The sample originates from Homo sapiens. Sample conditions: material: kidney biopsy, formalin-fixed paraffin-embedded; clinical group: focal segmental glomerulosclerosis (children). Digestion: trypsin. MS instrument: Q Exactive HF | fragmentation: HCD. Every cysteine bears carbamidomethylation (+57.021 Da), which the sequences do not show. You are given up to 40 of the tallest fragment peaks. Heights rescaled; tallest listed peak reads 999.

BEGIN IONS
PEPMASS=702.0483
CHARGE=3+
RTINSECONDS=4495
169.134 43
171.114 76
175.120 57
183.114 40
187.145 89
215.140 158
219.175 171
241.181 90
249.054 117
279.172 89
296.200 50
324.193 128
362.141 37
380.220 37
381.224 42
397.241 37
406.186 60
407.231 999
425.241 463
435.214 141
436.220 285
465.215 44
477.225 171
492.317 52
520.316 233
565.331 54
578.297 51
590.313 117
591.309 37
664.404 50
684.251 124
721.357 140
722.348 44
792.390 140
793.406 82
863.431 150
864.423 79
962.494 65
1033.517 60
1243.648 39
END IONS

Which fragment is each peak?
175.120 y(1) +R; 406.186 y(3) +CA; 477.225 y(4) +A; 590.313 y(5) +L; 721.357 y(6) +M; 792.390 y(7) +A; 863.431 y(8) +A; 962.494 y(9) +V; 1033.517 y(10) +A; 1243.648 y(12) +PL; 171.114 b(2) +VA; 578.297 b(5) +IYM

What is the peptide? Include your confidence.
VAIYMPVSPLAVAAMLACAR (firm)